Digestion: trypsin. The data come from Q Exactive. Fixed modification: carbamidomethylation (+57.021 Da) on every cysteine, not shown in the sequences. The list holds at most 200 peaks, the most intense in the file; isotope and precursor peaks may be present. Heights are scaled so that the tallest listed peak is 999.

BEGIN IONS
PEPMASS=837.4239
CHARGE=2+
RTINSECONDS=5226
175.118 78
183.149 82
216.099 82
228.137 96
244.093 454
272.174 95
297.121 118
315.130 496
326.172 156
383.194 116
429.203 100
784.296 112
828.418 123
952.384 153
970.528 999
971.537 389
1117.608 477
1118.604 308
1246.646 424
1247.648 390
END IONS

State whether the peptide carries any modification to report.
No modifications to list.

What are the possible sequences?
{"QDAIEFPVNTSSIPR": "almost certain"}

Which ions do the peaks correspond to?
* 970.528 = y9
* 315.130 = b3
* 1117.608 = y10
* 244.093 = b2
* 1246.646 = y11
* 1247.648 = y11 iso1
* 971.537 = y9 iso1
* 1118.604 = y10 iso1
* 828.418 = parent-H2O 2+
* 297.121 = b3-H2O
* 272.174 = y2
* 216.099 = a2
* 175.118 = y1

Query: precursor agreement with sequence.
The calculated m/z equals 837.4283; accordingly, the error equals -5.3 ppm.